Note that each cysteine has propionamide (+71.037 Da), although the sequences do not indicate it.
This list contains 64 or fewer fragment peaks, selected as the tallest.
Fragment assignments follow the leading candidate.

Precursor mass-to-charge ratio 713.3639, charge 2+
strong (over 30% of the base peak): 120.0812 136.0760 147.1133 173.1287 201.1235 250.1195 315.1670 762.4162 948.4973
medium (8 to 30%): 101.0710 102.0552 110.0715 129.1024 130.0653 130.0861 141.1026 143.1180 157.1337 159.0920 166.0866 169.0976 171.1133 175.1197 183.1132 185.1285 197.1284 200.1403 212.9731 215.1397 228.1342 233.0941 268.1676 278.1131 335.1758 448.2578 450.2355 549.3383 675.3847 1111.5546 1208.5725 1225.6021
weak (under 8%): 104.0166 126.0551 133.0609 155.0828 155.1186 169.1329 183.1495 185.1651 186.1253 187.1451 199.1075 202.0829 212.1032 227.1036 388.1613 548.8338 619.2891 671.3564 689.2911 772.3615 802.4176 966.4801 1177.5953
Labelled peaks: y_1+ +K at 147.1133, y_3+ +GM at 335.1758, y_4+ +L at 448.2578, y_6+ +NL at 675.3847, y_7+ +S at 762.4162, y_8+ +W at 948.4973, y_9+ +Y at 1111.5546, y_10+ +N at 1225.6021, b_2+ +SL at 201.1235, b_3+ +N at 315.1670, y_1-H2O+ at 129.1024, y_1-NH3+ at 130.0861, y_10-NH3+ at 1208.5725, b_2-H2O+ at 183.1132, a_2+ at 173.1287, int. LG-CO at 143.1180, int. LG at 171.1133, int. LN-CO at 200.1403, int. SN at 202.0829, int. LN at 228.1342, int. NY-CO at 250.1195, int. NY at 278.1131, int. WSN at 388.1613, Y immonium at 136.0760, W immonium at 159.0920
Interpretation: SLNYWSNLLGMK [99%]
Formula: C65H100N16O18S; Theoretical neutral mass: 1424.7122 Da; Share of listed intensity explained: 63%; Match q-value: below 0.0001; Taxon: Bos taurus; Measured neutral mass: 1424.713 Da; Order not shown by the fragments: S1-L2, N7-L8, G10-M11

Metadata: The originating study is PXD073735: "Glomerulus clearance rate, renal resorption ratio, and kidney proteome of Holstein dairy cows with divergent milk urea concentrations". Sample origin: Bos taurus. Sample conditions: strain: German Holstein; material: kidney cortex and medulla; medium: total mixed ration, 15% crude protein. The protease used was trypsin. Data acquired on Q Exactive HF.